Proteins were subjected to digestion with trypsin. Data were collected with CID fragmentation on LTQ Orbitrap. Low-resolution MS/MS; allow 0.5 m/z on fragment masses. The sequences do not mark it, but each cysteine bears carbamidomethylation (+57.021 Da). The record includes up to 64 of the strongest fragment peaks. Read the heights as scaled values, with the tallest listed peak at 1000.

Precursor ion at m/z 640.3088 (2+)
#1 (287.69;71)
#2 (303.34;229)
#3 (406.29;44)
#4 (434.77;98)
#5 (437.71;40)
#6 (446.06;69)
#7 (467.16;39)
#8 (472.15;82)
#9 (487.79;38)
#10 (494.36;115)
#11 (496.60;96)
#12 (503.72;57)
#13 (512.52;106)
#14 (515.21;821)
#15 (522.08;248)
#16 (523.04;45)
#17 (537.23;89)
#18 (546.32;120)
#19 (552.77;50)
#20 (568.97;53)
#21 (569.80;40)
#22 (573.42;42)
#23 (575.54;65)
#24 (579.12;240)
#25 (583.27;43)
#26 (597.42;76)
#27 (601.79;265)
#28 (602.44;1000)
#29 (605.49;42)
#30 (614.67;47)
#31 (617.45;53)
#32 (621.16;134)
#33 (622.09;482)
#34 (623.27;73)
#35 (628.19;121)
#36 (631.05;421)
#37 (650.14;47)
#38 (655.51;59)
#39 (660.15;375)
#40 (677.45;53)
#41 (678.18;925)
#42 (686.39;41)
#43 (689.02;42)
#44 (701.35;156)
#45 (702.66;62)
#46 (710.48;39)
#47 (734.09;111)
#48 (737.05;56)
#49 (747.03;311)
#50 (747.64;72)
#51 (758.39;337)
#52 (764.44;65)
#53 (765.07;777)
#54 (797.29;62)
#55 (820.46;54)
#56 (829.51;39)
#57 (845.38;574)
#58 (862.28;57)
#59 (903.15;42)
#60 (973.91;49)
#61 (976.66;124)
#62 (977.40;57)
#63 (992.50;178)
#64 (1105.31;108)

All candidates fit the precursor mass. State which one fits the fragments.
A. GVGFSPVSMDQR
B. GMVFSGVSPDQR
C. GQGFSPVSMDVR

Answer B: GMVFSGVSPDQR.

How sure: 99%
Identified fragments:
303.34: y2
496.60: y9^2
515.21: y4
522.08: b5
523.04: b5 isotope
537.23: y10-18^2
546.32: y10^2
579.12: b6
602.44: y5
631.05: prec-18^2
660.15: b7-18
678.18: b7
701.35: y6
758.39: y7
765.07: b8
845.38: y8
862.28: b9
977.40: b10
992.50: y9
1105.31: b11